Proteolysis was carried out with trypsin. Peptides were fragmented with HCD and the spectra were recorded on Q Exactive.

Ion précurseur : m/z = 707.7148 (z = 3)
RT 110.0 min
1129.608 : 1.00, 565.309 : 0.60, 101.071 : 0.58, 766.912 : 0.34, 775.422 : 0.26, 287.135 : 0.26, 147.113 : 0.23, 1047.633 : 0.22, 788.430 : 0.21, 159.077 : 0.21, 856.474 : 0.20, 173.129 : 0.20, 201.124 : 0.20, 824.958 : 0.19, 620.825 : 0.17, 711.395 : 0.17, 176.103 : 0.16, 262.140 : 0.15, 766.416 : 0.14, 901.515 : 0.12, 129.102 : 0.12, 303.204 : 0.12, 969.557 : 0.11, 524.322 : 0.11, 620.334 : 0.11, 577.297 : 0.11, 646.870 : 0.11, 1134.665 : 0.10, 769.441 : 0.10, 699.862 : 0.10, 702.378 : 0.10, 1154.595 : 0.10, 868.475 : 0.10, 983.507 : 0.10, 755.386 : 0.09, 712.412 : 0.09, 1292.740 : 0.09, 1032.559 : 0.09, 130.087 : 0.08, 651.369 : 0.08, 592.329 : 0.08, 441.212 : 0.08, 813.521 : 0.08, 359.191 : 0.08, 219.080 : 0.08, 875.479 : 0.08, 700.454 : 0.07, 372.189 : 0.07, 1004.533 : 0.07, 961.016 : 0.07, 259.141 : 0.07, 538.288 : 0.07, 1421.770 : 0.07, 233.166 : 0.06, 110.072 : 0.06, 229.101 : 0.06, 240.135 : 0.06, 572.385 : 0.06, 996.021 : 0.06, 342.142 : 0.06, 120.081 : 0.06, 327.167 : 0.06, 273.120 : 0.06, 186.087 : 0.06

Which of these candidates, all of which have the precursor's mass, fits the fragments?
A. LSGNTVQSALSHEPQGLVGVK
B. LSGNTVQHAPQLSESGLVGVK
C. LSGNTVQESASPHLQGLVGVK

Selected: C, LSGNTVQESASPHLQGLVGVK. Ion types: b and y; matched: 12 for A, 12 for B and 18 for C.

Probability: 99%
Assignments:
| m/z | ion |
|---|---|
| 101.071 | Imm-Q |
| 110.072 | Imm-H |
| 129.102 | y1-H2O |
| 130.087 | y1-NH3 |
| 147.113 | y1 |
| 173.129 | a2 |
| 201.124 | b2 |
| 240.135 | b3-H2O |
| 273.120 | GNT internal |
| 303.204 | y3 |
| 372.189 | b4 |
| 524.322 | y10 2+ |
| 572.385 | y6 |
| 646.870 | y13 2+ |
| 702.378 | y14-H2O 2+ |
| 711.395 | y14 2+ |
| 766.416 | y15-H2O 2+ |
| 766.912 | y15-NH3 2+ |
| 775.422 | y15 2+ |
| 813.521 | y8 |
| 824.958 | y16 2+ |
| 875.479 | y17 2+ |
| 961.016 | y19 2+ |
| 996.021 | y20-NH3 2+ |
| 1004.533 | y20 2+ |
| 1047.633 | y10 |
| 1134.665 | y11 |
| 1292.740 | y13 |
| 1421.770 | y14 |